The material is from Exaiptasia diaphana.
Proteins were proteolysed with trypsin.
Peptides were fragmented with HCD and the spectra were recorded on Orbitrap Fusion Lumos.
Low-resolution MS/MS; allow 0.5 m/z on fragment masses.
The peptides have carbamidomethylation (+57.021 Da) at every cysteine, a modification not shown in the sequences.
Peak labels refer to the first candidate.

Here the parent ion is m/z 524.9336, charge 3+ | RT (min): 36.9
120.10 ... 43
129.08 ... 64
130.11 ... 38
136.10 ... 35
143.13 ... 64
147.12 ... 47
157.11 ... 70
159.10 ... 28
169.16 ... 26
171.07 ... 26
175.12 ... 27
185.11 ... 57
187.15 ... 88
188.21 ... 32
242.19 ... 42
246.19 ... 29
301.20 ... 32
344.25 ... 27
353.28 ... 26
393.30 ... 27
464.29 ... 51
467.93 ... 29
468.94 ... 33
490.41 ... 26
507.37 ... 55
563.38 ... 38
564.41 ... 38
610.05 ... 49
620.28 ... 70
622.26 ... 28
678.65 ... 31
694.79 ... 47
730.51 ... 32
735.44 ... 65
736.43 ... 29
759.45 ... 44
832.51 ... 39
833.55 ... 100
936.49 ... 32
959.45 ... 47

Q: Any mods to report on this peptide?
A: Negative.

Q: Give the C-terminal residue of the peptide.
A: Lysine, i.e. K.

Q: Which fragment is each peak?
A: 129.08 y1-H2O; 147.12 y1; 157.11 a2; 185.11 b2; 242.19 b3; 246.19 y2; 507.37 y4; 610.05 y10++; 622.26 y5; 694.79 y12++; 730.51 y13++; 759.45 y6; 959.45 y8

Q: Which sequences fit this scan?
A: LAGIMQSIHDTCVK (0.99)

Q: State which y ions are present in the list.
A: y1, y2, y4, y5, y6, y8, y10, y12 and y13.

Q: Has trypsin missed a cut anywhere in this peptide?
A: No missed cleavages.